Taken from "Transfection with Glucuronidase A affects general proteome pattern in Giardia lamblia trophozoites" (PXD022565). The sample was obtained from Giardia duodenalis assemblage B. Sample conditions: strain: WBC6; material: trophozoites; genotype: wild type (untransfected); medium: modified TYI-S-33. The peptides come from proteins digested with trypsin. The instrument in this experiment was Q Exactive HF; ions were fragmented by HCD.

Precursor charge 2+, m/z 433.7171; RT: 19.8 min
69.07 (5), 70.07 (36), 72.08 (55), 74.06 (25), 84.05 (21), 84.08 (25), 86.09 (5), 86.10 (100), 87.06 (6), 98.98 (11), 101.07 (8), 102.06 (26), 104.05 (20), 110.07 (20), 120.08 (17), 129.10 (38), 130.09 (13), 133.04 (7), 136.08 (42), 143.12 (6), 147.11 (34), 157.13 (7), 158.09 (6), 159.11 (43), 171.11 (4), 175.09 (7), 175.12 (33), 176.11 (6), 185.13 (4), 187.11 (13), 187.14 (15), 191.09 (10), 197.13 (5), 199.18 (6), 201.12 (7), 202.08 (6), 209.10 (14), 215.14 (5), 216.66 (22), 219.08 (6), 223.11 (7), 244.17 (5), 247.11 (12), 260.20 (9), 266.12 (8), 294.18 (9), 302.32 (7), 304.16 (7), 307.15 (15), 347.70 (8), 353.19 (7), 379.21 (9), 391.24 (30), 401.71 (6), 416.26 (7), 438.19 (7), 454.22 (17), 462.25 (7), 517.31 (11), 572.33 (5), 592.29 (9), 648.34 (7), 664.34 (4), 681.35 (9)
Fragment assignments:
175.12: y1
416.26: y4
517.31: y5
648.34: y6
219.08: b2
158.09: y1-NH3
191.09: a2
401.71: prec-CH4SO(2+)
74.06: immonium T
86.10: immonium L/I
104.05: immonium M
Proposed peptide: M(+15.99)AMTGAIR, probability 0.80; or MAM(+15.99)TGAIR, probability 0.05
The doubt is over which residue is modified.
Protein: fructose-bisphosphate aldolase (QR46_0069, A0A132P0R7)
Location: 274-281